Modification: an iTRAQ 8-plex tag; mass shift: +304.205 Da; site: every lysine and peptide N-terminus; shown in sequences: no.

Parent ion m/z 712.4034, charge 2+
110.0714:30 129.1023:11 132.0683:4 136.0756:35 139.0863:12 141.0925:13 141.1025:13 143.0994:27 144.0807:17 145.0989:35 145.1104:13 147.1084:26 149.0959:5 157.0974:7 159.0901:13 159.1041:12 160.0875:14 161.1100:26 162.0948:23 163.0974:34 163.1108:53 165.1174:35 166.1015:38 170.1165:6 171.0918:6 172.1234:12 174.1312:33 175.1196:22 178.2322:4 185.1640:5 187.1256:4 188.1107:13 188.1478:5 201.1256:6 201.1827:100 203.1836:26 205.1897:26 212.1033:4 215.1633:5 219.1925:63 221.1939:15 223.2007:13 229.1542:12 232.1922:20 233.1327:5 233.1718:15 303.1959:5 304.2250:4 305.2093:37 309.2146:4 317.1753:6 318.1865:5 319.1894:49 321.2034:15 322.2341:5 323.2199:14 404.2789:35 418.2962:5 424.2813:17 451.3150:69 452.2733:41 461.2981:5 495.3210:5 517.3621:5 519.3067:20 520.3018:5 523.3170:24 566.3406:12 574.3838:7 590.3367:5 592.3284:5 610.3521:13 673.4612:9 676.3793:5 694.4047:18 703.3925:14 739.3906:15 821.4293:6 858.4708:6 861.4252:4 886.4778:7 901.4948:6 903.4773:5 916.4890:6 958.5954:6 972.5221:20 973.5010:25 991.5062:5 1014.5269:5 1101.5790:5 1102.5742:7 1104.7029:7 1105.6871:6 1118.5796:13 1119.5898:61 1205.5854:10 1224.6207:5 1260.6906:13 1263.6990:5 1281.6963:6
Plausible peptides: {"FASTFDK": "85%"}
Modifications: only the fixed ones; Calculated monoisotopic mass: 1422.7968 Da; Error: -3.2 ppm; Matched intensity: 18%; Bonds covered: 5 of 6; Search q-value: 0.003; From protein: SERPINA10 protein (SERPINA10, A5PJ69); Protein positions: 283-289; Protein's organism: Bos taurus; Residues whose order the peaks leave open: T4-F5
Matched peaks:
451.3150,y1
566.3406,y2
901.4948,y5
972.5221,y6
452.2733,b1
523.3170,b2
610.3521,b3
858.4708,b5
973.5010,b6
592.3284,b3-H2O
424.2813,a1
495.3210,a2
703.3925,precursor-H2O^2
305.2093,cleaved tag

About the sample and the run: The sample material stems from Bos taurus. Proteins were cut into peptides with trypsin. MS instrument: LTQ Orbitrap | fragmentation: HCD.